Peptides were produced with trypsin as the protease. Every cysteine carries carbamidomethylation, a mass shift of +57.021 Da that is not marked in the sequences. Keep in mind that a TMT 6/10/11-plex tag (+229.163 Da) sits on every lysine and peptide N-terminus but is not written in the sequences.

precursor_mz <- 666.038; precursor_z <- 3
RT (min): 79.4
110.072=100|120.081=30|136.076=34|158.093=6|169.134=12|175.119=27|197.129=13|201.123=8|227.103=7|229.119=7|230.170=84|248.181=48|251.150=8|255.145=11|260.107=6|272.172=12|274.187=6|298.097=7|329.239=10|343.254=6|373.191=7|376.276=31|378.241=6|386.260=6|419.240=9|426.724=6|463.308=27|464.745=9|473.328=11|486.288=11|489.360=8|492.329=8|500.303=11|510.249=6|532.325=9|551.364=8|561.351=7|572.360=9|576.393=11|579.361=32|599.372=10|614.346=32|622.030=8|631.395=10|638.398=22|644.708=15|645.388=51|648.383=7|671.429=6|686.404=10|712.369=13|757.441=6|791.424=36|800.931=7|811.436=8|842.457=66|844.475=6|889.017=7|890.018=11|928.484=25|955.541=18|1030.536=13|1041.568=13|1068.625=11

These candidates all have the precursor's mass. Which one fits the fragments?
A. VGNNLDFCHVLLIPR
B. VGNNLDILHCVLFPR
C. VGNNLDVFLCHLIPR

It is B, VGNNLDILHCVLFPR. Counting the matched b and y ions gives 7 for A, 16 for B and 7 for C.

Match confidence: high, 99%
Fragment ions:
| m/z | ion |
|---|---|
| 110.07 | immonium H |
| 120.08 | immonium F |
| 158.09 | y1-NH3 |
| 175.12 | y1 |
| 201.12 | int(LD-CO) |
| 229.12 | int(LD) |
| 230.17 | intact tag |
| 251.15 | int(LH) |
| 255.15 | y2-NH3 |
| 260.11 | int(CV) |
| 272.17 | y2 |
| 298.10 | int(HC) |
| 329.24 | b1 |
| 373.19 | int(CVL) |
| 386.26 | b2 |
| 419.24 | y3 |
| 464.75 | y7²⁺ |
| 500.30 | b3 |
| 510.25 | int(LHCV) |
| 532.33 | y4 |
| 614.35 | b4 |
| 631.40 | y5 |
| 791.42 | y6 |
| 842.46 | b6 |
| 928.48 | y7 |
| 955.54 | b7 |
| 1041.57 | y8 |
| 1068.63 | b8 |